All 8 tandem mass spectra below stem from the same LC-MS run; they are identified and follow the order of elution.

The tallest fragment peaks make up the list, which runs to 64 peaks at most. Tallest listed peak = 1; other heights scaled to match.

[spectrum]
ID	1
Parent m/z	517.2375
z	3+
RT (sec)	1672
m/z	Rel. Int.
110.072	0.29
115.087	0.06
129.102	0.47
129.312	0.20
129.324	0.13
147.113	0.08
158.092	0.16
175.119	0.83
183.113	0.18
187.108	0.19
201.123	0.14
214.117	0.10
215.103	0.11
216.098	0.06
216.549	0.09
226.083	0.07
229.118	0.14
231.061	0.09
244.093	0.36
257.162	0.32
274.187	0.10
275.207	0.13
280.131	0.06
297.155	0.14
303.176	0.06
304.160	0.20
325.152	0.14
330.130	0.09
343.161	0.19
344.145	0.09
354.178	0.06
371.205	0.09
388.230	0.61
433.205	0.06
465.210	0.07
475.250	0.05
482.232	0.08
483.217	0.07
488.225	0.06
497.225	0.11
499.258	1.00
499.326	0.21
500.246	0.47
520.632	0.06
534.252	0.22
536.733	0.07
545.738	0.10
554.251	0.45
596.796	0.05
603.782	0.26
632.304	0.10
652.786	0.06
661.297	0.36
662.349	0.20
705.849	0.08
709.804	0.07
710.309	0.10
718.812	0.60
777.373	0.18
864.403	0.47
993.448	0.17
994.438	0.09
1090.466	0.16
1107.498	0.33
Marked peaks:
ion	m/z
y1	175.119
y2	304.160
y3	433.205
y4	534.252
y5	662.349
y6	777.373
y7	864.403
y8	993.448
y8^2	497.225
y9	1107.498
y9^2	554.251
y10^2	603.782
y11^2	661.297
y12^2	718.812
b2	229.118
b3	344.145
y1-NH3	158.092
y8-H2O^2	488.225
y9-NH3	1090.466
y9-NH3^2	545.738
y11-NH3^2	652.786
y12-H2O^2	709.804
a2	201.123
internal DV-CO	187.108
internal VN	214.117
internal DV	215.103
internal NE-CO	216.098
internal NE-H2O	226.083
internal DD	231.061
internal NE	244.093
internal VNE-H2O	325.152
internal DDV	330.130
internal VNE	343.161
y12-H2O^2 M+1	710.309
Peptide: LDDVNESDKTEER - confident
Mods: none; Bond coverage: 12 of 12; Protein match: Flavodoxin (PBR_2474, D8DZB4); Residues: 140-152; Protein's organism: Segatella baroniae; Measured neutral mass: 1548.691 Da

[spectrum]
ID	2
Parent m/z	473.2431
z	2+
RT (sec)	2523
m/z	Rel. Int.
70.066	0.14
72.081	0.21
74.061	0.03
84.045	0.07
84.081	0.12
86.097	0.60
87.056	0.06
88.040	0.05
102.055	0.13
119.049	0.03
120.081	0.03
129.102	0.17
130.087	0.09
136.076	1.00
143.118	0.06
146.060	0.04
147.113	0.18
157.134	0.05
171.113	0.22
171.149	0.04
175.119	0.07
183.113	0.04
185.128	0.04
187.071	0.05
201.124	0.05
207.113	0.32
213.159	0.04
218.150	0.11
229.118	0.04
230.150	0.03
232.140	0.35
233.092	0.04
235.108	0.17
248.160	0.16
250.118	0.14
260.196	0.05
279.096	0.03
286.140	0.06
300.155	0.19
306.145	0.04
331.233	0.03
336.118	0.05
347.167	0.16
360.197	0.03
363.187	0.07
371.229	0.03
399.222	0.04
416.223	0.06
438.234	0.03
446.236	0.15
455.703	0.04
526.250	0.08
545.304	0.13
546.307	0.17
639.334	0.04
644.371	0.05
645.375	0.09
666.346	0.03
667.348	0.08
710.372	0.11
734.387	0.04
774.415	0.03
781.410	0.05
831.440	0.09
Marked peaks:
ion	m/z
y1	147.113
y2	248.160
y3	363.187
y4	526.250
y5	639.334
y6	710.372
y7	781.410
b2	235.108
b3	306.145
y1-H2O	129.102
y1-NH3	130.087
y2-H2O	230.150
a2	207.113
internal AL-CO	157.134
internal AL	185.128
internal YD	279.096
immonium T	74.061
immonium K-NH3	84.081
immonium L/I	86.097
immonium D	88.040
immonium Y	136.076
Peptide: YAALYDTK with an M+1 precursor - confident
Mods: none; Bond coverage: 7 of 7; Protein match: Uncharacterized protein (PBR_1962, D8DWD2); Residues: 16-23; Protein's organism: Segatella baroniae; Measured neutral mass: 944.472 Da (M+1 peak)

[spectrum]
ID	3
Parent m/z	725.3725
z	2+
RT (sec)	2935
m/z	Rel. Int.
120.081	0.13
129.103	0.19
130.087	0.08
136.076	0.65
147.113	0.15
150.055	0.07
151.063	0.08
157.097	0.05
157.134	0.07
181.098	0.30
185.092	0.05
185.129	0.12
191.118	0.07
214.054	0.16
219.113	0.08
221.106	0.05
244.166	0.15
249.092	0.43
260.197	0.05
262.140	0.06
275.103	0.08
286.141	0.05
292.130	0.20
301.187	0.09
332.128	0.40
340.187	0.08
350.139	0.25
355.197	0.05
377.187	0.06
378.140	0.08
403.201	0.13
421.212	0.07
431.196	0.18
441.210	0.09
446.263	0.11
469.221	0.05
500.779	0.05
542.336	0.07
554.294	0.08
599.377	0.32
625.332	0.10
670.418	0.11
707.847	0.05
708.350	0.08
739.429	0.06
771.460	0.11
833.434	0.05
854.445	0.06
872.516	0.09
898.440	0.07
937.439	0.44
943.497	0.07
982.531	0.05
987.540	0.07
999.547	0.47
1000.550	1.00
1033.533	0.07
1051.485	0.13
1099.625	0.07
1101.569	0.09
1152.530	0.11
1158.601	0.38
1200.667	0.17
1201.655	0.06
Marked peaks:
ion	m/z
y1	147.113
y2	260.197
y5	599.377
y6	670.418
y7	771.460
y8	872.516
y9	987.540
y10	1101.569
y11	1158.601
b2	292.130
y1-H2O	129.103
y1-NH3	130.087
b2-NH3	275.103
b3-NH3	332.128
internal PEL	340.187
immonium Y	136.076
Peptide: YQGNDTTAPELIK - fairly confident
Mods: none; Bond coverage: 9 of 12; Protein match: succinate dehydrogenase (PBR_0059, D8DXM6); Residues: 630-642; Protein's organism: Segatella baroniae; Measured neutral mass: 1448.730 Da

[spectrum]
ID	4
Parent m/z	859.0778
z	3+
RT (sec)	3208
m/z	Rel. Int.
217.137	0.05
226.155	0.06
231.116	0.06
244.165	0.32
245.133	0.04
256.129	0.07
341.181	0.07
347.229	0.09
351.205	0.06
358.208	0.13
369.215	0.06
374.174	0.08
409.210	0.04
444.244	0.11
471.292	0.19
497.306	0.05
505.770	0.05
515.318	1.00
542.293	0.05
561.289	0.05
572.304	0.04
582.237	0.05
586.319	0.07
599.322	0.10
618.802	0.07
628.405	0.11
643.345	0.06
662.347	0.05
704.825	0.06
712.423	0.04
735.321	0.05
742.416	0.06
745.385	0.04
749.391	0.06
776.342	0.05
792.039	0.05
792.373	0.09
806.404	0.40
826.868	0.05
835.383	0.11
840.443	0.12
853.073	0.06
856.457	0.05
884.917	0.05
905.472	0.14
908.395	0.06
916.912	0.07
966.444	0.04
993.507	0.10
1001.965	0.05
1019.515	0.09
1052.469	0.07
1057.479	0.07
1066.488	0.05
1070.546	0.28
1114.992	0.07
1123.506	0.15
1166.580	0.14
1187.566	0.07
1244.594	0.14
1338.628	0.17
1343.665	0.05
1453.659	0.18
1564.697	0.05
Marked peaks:
ion	m/z
y2	244.165
y3	358.208
y4	471.292
y5	586.319
y7	806.404
y8	905.472
y9	1019.515
y10	1166.580
y12	1338.628
y13	1453.659
y16^2	916.912
y17^2	966.444
y18^2	1001.965
y20^2	1123.506
y21^2	1187.566
y21^3	792.039
b4	444.244
b5	572.304
b6	643.345
b7	742.416
b8	856.457
b9	993.507
b10^2	561.289
b11^2	618.802
b13^2	704.825
b15^2	835.383
b16^2	884.917
b19^2	1052.469
y2-H2O	226.155
y3-NH3	341.181
y14-NH3	1564.697
y16-NH3^2	908.395
y19-NH3^2	1057.479
y20-NH3^2	1114.992
b15-NH3^2	826.868
prec-NH3^3	853.073
y21^3 M+1	792.373
Peptide: SLKDQAVNHQN(+0.98)GDFNVGYDINPK with an M+1 precursor - fairly confident
Mods: deamidation on N11; Bond coverage: 18 of 22; Protein match: Prolyl oligopeptidase family protein (PBR_2222, D8DWZ4); Residues: 265-287; Protein's organism: Segatella baroniae; Measured neutral mass: 2574.212 Da (M+1 peak)

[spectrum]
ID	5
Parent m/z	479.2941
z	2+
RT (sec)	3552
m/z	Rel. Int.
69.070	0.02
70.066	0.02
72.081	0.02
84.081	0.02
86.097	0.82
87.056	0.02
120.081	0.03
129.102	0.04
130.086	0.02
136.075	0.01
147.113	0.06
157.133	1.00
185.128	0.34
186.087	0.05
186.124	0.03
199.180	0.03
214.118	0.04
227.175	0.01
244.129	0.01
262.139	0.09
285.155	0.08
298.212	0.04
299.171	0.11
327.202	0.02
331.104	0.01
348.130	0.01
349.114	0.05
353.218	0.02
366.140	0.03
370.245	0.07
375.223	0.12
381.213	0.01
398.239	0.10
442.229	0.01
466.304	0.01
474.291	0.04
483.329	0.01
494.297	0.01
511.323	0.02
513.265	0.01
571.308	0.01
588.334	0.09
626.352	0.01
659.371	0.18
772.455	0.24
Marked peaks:
ion	m/z
y1	147.113
y2	262.139
y3	375.223
y4	474.291
y5	588.334
y6	659.371
y7	772.455
b2	185.128
b3	298.212
y1-H2O	129.102
y1-NH3	130.086
y2-H2O	244.129
y5-NH3	571.308
a2	157.133
internal AN	186.087
internal NV-CO	186.124
internal IL-CO	199.180
internal NV	214.118
internal IL	227.175
internal ANV	285.155
internal LAN	299.171
internal NVL	327.202
internal LANV	398.239
internal NVLD	442.229
immonium V	72.081
immonium K-NH3	84.081
immonium L/I	86.097
immonium N	87.056
Peptide: AILANVLDK with an M+1 precursor - confident
Mods: none; Bond coverage: 7 of 8; Protein match: Alpha-2-macroglobulin family N-region (PBR_0909, D8DVA9); Residues: 1589-1597; Protein's organism: Segatella baroniae; Measured neutral mass: 956.574 Da (M+1 peak)

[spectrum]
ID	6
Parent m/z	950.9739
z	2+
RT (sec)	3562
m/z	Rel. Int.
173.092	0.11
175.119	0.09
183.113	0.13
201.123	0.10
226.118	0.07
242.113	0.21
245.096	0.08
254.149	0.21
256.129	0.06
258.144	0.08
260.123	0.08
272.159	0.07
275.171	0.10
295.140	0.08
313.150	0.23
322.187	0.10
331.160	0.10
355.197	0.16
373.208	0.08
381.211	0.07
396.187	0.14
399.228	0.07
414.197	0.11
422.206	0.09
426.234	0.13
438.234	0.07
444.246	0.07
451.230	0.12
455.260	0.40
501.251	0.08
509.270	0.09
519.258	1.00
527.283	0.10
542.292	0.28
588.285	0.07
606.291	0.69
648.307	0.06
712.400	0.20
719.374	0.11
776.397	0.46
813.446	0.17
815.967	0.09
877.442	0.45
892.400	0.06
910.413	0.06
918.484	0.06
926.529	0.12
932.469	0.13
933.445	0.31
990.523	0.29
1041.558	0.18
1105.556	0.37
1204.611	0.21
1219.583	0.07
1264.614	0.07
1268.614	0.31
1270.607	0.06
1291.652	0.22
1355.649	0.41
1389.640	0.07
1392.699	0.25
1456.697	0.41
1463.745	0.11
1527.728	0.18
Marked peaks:
ion	m/z
y2	275.171
y3	422.206
y4	519.258
y5	606.291
y6	719.374
y7	776.397
y8	877.442
y9	990.523
y10	1105.556
y11	1268.614
y12	1355.649
y13	1456.697
y14	1527.728
b2	201.123
b3	272.159
b4	373.208
b5	444.246
b9	910.413
y2-NH3	258.144
y4-CH4SO	455.260
y4-H2O	501.251
y5-CH4SO	542.292
y5-H2O	588.285
y7-CH4SO	712.400
y8-CH4SO	813.446
y9-CH4SO	926.529
y10-CH4SO	1041.558
y11-CH4SO	1204.611
y12-CH4SO	1291.652
y13-CH4SO	1392.699
b2-H2O	183.113
b3-H2O	254.149
b4-H2O	355.197
b5-H2O	426.234
b6-H2O	527.283
b9-H2O	892.400
internal AT	173.092
internal SAT-H2O	242.113
internal PM(+15.99)	245.096
internal SAT	260.123
internal SATA	331.160
Peptide: LSATATSYDLTGLSPM(+15.99)QK with an M+1 precursor - confident
Mods: oxidation on M16; Bond coverage: 15 of 17; Protein match: Uncharacterized protein (PBR_1468, D8DTI4); Residues: 264-281; Protein's organism: Segatella baroniae; Measured neutral mass: 1899.933 Da (M+1 peak)

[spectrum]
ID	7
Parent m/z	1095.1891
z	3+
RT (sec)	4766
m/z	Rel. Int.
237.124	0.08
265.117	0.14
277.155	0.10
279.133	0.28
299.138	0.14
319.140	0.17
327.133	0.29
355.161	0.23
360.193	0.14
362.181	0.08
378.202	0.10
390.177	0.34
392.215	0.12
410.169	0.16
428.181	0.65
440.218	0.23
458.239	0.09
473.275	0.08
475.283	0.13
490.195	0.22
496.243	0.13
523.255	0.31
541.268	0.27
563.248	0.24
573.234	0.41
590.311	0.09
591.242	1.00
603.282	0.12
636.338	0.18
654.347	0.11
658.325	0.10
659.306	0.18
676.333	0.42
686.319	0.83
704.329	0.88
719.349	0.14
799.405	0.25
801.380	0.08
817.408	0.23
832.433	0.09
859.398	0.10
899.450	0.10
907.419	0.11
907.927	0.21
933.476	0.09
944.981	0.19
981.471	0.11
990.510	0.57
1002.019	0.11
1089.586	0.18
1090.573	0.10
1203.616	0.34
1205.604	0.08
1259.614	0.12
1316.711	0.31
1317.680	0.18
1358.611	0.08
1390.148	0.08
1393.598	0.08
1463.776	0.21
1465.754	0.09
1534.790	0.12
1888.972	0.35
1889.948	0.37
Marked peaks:
ion	m/z
y4	475.283
y5	590.311
y6	719.349
y7	832.433
y8	933.476
y9	990.510
y10	1089.586
y11	1203.616
y12	1316.711
y13	1463.776
y14	1534.790
y17	1888.972
y17^2	944.981
y25^2	1390.148
b3	319.140
b4	390.177
b13	1393.598
y8-H2O^2	458.239
a4	362.181
internal PEQ	355.161
Peptide: GFNAIM(+15.99)DGEVDDLPEQAFLNVGTIEDAKEK with an M+2 precursor - fairly confident
Mods: oxidation on M6; Bond coverage: 15 of 29; Protein match: ATP synthase subunit beta (atpD, D8DW44); Residues: 469-498; Protein's organism: Segatella baroniae; Measured neutral mass: 3282.545 Da (M+2 peak)

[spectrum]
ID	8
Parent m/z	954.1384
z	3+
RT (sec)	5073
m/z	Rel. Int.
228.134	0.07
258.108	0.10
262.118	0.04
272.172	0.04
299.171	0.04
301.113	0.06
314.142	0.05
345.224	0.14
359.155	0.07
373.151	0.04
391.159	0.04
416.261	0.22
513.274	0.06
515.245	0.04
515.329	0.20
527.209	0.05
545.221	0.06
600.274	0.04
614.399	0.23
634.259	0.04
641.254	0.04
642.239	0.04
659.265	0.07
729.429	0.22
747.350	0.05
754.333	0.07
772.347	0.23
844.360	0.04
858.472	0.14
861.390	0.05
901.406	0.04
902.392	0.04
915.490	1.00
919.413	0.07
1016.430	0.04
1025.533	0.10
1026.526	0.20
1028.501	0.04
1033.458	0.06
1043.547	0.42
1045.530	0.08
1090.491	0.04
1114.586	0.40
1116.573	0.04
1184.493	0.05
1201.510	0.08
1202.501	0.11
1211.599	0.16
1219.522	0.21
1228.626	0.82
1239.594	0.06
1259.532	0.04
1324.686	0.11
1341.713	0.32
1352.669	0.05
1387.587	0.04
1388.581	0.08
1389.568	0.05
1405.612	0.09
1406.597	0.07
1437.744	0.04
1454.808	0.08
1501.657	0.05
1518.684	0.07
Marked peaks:
ion	m/z
y3	345.224
y4	416.261
y5	515.329
y6	614.399
y7	729.429
y8	858.472
y9	915.490
y10	1043.547
y11	1114.586
y12	1228.626
y13	1341.713
y14	1454.808
b3	258.108
b4	359.155
b6	545.221
b7	659.265
b8	772.347
b9	919.413
b10	1033.458
b12	1219.522
b13	1405.612
b14	1518.684
y10-H2O	1025.533
y10-NH3	1026.526
y10-H2O^2	513.274
y12-NH3	1211.599
y13-NH3	1324.686
b6-H2O	527.209
b7-H2O	641.254
b7-NH3	642.239
b8-H2O	754.333
b9-H2O	901.406
b9-NH3	902.392
b10-NH3	1016.430
b12-H2O	1201.510
b12-NH3	1202.501
b13-H2O	1387.587
b13-NH3	1388.581
b14-NH3	1501.657
internal NI	228.134
internal FN	262.118
internal INA	299.171
internal GEN	301.113
internal GEW	373.151
Peptide: DAATGENIFNGEWLINAQGEDVVAGIR with an M+1 precursor - confident
Mods: none; Bond coverage: 20 of 26; Protein match: Pyruvate, phosphate dikinase (ppdK, D8DWY7); Residues: 271-297; Protein's organism: Segatella baroniae; Measured neutral mass: 2859.393 Da (M+1 peak)

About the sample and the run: Origin (species): Segatella baroniae B14. Experimental condition: strain: B14; material: cells; medium: M2-B. The protein sample was treated with trypsin for digestion. MS/MS on Q Exactive HF, fragmentation by HCD.